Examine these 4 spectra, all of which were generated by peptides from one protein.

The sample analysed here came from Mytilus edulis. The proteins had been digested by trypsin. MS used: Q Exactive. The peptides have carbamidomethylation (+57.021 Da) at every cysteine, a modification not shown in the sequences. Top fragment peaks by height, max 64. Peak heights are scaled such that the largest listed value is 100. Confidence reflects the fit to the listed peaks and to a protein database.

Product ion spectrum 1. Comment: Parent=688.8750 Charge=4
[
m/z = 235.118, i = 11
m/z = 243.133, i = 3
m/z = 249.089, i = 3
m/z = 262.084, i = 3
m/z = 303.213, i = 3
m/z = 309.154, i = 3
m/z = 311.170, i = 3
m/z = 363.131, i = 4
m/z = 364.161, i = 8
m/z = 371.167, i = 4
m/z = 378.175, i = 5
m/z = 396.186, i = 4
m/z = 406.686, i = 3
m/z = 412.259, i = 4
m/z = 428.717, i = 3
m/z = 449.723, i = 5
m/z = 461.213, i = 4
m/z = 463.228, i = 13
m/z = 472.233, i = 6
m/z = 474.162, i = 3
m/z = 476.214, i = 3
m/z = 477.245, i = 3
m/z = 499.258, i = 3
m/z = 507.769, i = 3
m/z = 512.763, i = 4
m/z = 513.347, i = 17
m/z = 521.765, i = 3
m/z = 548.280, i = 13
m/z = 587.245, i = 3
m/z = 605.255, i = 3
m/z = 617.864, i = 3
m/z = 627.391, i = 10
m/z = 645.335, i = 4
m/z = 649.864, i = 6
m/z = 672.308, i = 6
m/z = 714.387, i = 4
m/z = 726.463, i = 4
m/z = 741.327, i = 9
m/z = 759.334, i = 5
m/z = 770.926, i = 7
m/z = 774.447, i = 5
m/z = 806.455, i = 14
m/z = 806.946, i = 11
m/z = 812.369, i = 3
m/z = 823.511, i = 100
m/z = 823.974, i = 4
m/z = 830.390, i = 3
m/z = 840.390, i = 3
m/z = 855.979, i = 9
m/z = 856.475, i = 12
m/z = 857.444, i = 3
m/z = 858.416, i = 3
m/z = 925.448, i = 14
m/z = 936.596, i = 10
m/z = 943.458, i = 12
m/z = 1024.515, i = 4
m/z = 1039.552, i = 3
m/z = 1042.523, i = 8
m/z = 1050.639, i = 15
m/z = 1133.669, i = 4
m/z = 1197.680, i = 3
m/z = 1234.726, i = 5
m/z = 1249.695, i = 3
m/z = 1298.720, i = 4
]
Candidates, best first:
1. LAPHEPPNSVVALETM(+15.99)NLPVNPIKR [firm]
Peak labels: {"internal-PH": 235.118, "internal-LE": 243.133, "internal-TM(+15.99)": 249.089, "internal-M(+15.99)N": 262.084, "y2": 303.213, "internal-PPN": 309.154, "internal-PVN": 311.170, "internal-TM(+15.99)N": 363.131, "internal-PHE": 364.161, "internal-PPNS": 396.186, "y7^2+": 412.259, "b8^2+": 428.717, "internal-PHEP": 461.213, "b9-H2O^2+": 463.228, "b9^2+": 472.233, "internal-TM(+15.99)NL": 476.214, "b10-H2O^2+": 512.763, "y4": 513.347, "b10^2+": 521.765, "b5": 548.280, "y11-CH4SO^2+": 617.864, "y5": 627.391, "b6": 645.335, "y11^2+": 649.864, "internal-PHEPPN": 672.308, "y12^2+": 714.387, "y6": 726.463, "y13^2+": 770.926, "y7": 823.511, "y15-CH4SO^2+": 823.974, "y15^2+": 855.979, "y15^2+ isotope": 856.475, "b9-H2O": 925.448, "y8": 936.596, "b9": 943.458, "b10-H2O": 1024.515, "b10": 1042.523, "y9": 1050.639, "y10-CH4SO": 1133.669, "y10": 1197.680, "y11-CH4SO": 1234.726, "y11": 1298.720}

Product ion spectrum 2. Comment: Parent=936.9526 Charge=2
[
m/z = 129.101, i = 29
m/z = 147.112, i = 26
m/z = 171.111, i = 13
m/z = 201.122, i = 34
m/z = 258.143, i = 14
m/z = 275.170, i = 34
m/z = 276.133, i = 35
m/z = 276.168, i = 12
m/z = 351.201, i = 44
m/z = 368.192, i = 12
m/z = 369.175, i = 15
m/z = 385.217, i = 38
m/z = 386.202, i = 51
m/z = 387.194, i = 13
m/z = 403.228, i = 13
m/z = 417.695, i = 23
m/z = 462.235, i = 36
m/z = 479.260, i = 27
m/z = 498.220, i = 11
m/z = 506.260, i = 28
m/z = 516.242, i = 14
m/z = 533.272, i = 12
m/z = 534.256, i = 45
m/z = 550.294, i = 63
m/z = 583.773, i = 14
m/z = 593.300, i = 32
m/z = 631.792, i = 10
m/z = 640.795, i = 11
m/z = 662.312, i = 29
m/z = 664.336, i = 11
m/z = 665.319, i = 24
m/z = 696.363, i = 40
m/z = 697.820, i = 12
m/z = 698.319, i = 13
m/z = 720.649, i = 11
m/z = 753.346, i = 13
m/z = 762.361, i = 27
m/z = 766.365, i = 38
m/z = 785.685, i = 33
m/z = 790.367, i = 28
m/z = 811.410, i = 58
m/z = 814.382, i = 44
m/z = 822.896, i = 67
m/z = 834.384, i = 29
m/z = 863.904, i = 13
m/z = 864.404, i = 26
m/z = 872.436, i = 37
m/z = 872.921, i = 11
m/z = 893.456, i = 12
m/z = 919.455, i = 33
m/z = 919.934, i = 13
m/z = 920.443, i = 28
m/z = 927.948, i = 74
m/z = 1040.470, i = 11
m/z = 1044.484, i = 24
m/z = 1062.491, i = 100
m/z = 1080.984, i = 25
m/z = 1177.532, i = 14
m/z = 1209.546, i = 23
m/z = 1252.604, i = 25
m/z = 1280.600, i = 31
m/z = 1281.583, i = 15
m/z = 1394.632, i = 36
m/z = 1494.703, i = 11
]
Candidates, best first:
1. EVPVRDHNDFANQGFK [firm]
Peak labels: {"y1-H2O": 129.101, "y1": 147.112, "a2": 201.122, "y2-H2O": 276.168, "y3": 351.201, "y4-NH3": 462.235, "y4": 479.260, "y5": 593.300, "b11-H2O^2+": 631.792, "b11^2+": 640.795, "y6": 664.336, "b6": 696.363, "b12^2+": 697.820, "b12^2+ isotope": 698.319, "b13-NH3^2+": 753.346, "b14^2+": 790.367, "y7": 811.410, "y14-NH3^2+": 814.382, "y14^2+": 822.896, "b15^2+": 863.904, "y15^2+": 872.436, "precursor-H2O^2+": 927.948, "y9": 1040.470, "b9-H2O": 1044.484, "b9": 1062.491, "y10": 1177.532, "b10": 1209.546, "a11": 1252.604, "b11": 1280.600, "b12": 1394.632}

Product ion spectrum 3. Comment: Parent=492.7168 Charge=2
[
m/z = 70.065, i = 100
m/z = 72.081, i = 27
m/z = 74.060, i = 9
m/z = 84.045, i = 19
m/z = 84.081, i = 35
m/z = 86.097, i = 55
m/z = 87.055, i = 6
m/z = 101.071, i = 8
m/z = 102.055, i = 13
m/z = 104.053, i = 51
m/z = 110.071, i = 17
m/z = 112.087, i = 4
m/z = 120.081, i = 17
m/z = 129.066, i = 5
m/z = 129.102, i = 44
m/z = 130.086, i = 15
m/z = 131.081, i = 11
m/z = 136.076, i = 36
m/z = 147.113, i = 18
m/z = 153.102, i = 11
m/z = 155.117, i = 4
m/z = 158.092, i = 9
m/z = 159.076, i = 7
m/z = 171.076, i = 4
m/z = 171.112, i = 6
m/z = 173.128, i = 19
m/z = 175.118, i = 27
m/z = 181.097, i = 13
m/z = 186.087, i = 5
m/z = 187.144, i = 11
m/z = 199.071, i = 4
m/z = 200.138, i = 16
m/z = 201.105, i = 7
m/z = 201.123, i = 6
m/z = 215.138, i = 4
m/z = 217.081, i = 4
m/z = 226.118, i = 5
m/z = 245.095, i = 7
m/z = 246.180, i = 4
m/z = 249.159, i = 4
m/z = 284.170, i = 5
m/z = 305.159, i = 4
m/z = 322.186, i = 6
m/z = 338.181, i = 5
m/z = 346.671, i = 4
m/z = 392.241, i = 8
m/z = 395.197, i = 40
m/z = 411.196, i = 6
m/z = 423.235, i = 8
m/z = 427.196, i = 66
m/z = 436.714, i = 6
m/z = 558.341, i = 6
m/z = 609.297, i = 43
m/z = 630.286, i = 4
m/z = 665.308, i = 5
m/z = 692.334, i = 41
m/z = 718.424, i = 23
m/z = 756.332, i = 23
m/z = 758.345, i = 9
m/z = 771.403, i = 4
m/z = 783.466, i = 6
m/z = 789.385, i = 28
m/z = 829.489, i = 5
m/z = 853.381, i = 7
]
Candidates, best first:
1. MPM(+15.99)DATFR [firm]
Peak labels: {"imm. P": 70.065, "imm. T": 74.060, "imm. M": 104.053, "imm. R-NH3": 112.087, "imm. F": 120.081, "y1-NH3": 158.092, "y1": 175.118, "a2": 201.105, "y2": 322.186, "y7-CH4SO^2+": 395.197, "y3": 423.235, "y7^2+": 427.196, "y5": 609.297, "y6-CH4SO": 692.334, "y6": 756.332, "y7-CH4SO": 789.385, "y7": 853.381}

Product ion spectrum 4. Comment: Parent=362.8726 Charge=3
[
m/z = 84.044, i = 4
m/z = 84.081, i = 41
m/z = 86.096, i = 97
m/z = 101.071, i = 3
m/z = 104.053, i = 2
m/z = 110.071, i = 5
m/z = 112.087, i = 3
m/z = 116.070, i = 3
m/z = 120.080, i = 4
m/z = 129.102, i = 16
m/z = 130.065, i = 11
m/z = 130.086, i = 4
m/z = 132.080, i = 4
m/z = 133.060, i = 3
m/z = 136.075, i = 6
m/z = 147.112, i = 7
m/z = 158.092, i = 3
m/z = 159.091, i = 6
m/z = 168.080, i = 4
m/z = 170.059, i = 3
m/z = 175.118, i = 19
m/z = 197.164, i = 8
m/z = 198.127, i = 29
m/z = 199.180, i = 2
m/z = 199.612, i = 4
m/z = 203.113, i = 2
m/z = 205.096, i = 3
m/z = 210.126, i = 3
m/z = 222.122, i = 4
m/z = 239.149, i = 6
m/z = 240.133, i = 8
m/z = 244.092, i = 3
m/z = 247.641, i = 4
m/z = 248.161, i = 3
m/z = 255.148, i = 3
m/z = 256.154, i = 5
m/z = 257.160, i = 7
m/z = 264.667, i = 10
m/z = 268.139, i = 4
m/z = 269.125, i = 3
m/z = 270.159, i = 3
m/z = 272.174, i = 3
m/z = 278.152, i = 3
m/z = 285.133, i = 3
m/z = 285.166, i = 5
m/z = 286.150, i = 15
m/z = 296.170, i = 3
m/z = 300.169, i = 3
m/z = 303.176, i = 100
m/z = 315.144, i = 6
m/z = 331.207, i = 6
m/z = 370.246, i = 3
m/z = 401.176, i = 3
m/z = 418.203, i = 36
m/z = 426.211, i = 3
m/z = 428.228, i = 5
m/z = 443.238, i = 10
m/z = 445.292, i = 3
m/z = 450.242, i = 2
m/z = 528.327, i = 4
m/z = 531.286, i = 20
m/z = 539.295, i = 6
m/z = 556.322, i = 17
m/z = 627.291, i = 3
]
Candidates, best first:
1. KQWLLDQR [firm]
Peak labels: {"imm. Q-NH3": 84.044, "imm. K-NH3": 84.081, "imm. L/I": 86.096, "imm. Q": 101.071, "imm. R-NH3": 112.087, "b2-H2O^2+": 120.080, "y1-NH3": 158.092, "imm. W": 159.091, "y1": 175.118, "b3^2+": 222.122, "b2-H2O": 239.149, "b2-NH3": 240.133, "internal-DQ": 244.092, "b2": 257.160, "internal-WL-CO": 272.174, "y2-H2O": 285.166, "y2-NH3": 286.150, "internal-WL": 300.169, "y2": 303.176, "internal-QW": 315.144, "y3-NH3": 401.176, "y3": 418.203, "b3-NH3": 426.211, "internal-QWL": 428.228, "b3": 443.238, "a4": 528.327, "y4": 531.286, "b4-NH3": 539.295, "b4": 556.322}

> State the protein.
NDUFB6 (MEDL_17043, A0A8S3R5L2).

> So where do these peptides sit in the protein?
KQWLLDQR (63-70), LAPHEPPNSVVALETMNLPVNPIKR (71-95), MPMDATFR (99-106), EVPVRDHNDFANQGFK (168-183).

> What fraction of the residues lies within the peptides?
Coverage = 57/201 residues = 28%.